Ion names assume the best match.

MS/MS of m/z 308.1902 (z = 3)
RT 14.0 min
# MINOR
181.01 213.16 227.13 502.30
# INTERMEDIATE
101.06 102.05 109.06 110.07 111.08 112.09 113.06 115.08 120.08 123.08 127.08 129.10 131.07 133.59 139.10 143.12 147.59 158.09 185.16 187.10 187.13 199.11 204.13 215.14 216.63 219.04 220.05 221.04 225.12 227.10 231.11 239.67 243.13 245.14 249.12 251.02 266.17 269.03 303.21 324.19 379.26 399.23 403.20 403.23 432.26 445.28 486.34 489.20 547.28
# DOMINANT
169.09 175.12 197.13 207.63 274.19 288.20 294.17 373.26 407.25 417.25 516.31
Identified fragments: 102.05 immonium E, 110.07 immonium H, 112.09 immonium R-NH3, 147.59 b2++, 158.09 y1-NH3, 175.12 y1, 204.13 b3++, 266.17 a2, 288.20 y2, 294.17 b2, 379.26 a3, 399.23 y3-H2O, 407.25 b3, 417.25 y3, 516.31 y4
Candidate peptides:
  RHLVEIR | 0.50
  RHLVELR | 0.50

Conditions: The enzyme used for digestion was trypsin. These are HCD spectra acquired on Orbitrap Exploris 480.